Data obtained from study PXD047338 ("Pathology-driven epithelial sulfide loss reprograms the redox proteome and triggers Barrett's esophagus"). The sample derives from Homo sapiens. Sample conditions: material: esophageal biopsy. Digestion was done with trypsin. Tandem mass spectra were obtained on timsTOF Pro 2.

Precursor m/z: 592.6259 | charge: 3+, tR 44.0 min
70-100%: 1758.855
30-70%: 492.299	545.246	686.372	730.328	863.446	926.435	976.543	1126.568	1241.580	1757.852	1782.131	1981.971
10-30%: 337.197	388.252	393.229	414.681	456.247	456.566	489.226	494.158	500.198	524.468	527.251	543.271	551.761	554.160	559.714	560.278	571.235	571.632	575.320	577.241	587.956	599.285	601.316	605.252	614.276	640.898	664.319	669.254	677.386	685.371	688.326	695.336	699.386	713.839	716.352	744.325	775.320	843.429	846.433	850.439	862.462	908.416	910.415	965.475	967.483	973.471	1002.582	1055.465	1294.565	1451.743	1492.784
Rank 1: RVHVTQEDFEM[+15.9949]AVAK
How sure: 99%
Chemical formula: C76H122N22O25S | Precursor error: -6.4 ppm | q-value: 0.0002 | Organism: Homo sapiens | Neutral mass: 1774.856 Da
Annotation: 388.252 is y4+; 393.229 is b3+; 492.299 is b4+; 664.319 is y6+; 730.328 is b12++; 850.439 is b7+; 908.416 is y8-H2O+; 926.435 is y8+; 965.475 is b8+; 1055.465 is y9+; 1241.580 is b10+